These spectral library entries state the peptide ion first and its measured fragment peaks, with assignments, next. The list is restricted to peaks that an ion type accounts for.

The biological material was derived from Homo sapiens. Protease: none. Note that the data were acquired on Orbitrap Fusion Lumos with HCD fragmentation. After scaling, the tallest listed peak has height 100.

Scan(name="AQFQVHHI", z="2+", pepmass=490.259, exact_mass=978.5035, peak_mz=np.array([110.071,120.081,183.077,200.103,269.161,275.125,276.135,347.169,390.712,406.220,446.228,505.289,512.262,616.321,633.348,780.416,891.449]), int=np.array([17,8,38,66,37,10,8,7,10,32,22,21,21,11,17,100,11]), label=["imm H","imm F","b2-NH3","b2","y2","internal HH","internal QF","b3","y6++","y3","y7-NH3++","y4","internal FQVH","y5-NH3","y5","y6","y7-NH3"])
Estimated confidence: 0.99

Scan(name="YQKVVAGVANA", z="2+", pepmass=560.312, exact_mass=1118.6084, peak_mz=np.array([136.076,186.087,187.071,204.098,228.134,258.108,275.103,275.135,292.129,299.171,398.276,414.199,420.225,423.248,455.297,519.294,618.361,689.400,746.420,828.496,845.489,916.527]), int=np.array([71,61,57,90,14,33,15,32,53,18,12,15,12,23,18,38,35,36,100,31,78,56]), label=["imm Y","y2-H2O","y2-NH3","y2","internal VAG","y3-NH3","b2-NH3","y3","b2","internal AGVA","internal KVVA","y5-NH3","b3","b8++","internal QKVV","b4","b5","b6","b7","y9","b8","b9"])
Estimated confidence: 0.99

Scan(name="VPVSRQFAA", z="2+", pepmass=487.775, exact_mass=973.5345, peak_mz=np.array([120.081,161.092,169.134,197.129,429.233,438.240,440.263,568.321,592.320,667.390,679.353,715.389,778.421,814.459,875.474]), int=np.array([10,8,37,25,3,100,3,5,4,3,77,13,79,5,70]), label=["imm F","y2","a2","b2","y8-H2O++","y8++","internal PVSR","internal PVSRQ","y5","b6","y6","internal PVSRQF","y7","b7","y8"])
Estimated confidence: 0.99

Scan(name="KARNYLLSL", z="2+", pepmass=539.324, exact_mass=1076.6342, peak_mz=np.array([132.102,136.076,201.123,219.134,317.177,332.219,365.205,373.719,421.748,430.261,464.771,465.267,473.777,530.319,605.349,633.347,718.437,729.405,746.431,831.520,842.486,859.516,928.536,946.548,949.549]), int=np.array([22,14,27,94,7,7,9,64,6,65,10,7,37,14,9,17,26,13,92,43,9,100,13,15,11]), label=["y1","imm Y","y2-H2O","y2","b5++","y3","b6-NH3++","b6++","b7-NH3++","b7++","b8-H2O++","b8-NH3++","b8++","p-H2O++","a5","b5","a6","b6-NH3","b6","a7","b7-NH3","b7","b8-H2O","b8","y8"])
Estimated confidence: 0.99

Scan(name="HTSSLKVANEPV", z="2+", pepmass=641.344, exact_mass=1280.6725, peak_mz=np.array([110.071,118.086,211.119,215.139,239.114,414.200,498.268,508.252,525.272,526.263,534.278,573.800,582.805,632.339,654.358,735.416,753.427,806.453,824.463,938.507,1039.554,1043.574,1049.539,1067.549,1144.623]), int=np.array([28,4,5,100,30,3,3,9,12,12,7,5,8,35,7,12,6,3,8,9,3,17,18,44,12]), label=["imm H","y1","a2","y2","b2","internal VANE","a5","b5-H2O","b10-H2O++","b5","b10++","b11-H2O++","b11++","p-H2O++","b6","b7-H2O","b7","b8-H2O","b8","b9","a10","y10","b10-H2O","b10","y11"])
Estimated confidence: 0.99